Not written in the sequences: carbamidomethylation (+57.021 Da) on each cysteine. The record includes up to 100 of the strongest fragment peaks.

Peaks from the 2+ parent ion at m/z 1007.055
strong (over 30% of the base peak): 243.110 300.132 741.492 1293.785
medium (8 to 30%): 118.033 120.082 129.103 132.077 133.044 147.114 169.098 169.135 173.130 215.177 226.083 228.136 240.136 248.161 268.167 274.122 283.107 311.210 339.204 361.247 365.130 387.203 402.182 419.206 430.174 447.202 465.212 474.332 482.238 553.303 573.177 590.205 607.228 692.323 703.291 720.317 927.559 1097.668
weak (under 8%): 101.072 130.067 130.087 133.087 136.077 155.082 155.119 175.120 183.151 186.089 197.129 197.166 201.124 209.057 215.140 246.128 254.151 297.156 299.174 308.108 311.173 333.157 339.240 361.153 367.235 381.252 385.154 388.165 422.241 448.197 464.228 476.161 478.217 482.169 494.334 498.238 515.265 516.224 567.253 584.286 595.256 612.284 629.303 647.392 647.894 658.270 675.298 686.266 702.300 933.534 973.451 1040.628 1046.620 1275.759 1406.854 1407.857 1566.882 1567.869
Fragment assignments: 147.114: y1, 248.161: y2, 361.247: y3, 474.332: y4, 741.492: y7, 927.559: y9, 1040.628: y10, 1097.668: y11, 1293.785: y13, 647.392: y13(2+), 1406.854: y14, 1566.882: y15, 243.110: b2, 300.132: b3, 447.202: b4, 607.228: b5, 720.317: b6, 973.451: b9, 129.103: y1-H2O, 130.087: y1-NH3, 1275.759: y13-H2O, 226.083: b2-NH3, 283.107: b3-NH3, 430.174: b4-NH3, 590.205: b5-NH3, 702.300: b6-H2O, 703.291: b6-NH3, 419.206: a4, 692.323: a6, 155.082: int(PG), 169.135: int(PV-CO), 186.089: int(QG), 197.129: int(PV), 215.140: int(LT), 228.136: int(GLG), 246.128: int(CI-CO), 254.151: int(PVG), 268.167: int(PGL), 274.122: int(CI), 308.108: int(FC), 333.157: int(QGF), 365.130: int(GFC), 367.235: int(IPVG), 381.252: int(PGLL), 478.217: int(GFCI), 494.334: int(PGLLL), 553.303: int(PVGLGE), 101.072: Q immonium, 120.082: F immonium, 133.044: C(cam) immonium, 647.894: y13(2+) M+1, 1407.857: y14 M+1
ID: NQGFCIPVGLGEPGLLLTK - firm, 99%
PTMs: only the fixed ones
Formula: C91H149N23O26S
Calculated monoisotopic mass: 2012.0765 Da
Matched intensity: 67%
Cleavages seen: 13 of 18
Species: Homo sapiens
Residues whose order the peaks leave open: N1-Q2, P7-V8, G11-E12, P13-L15

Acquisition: The biological source of the sample is Homo sapiens. The sample: method: Q Exactive, LC-MS/MS. Precursor fragmentation: HCD.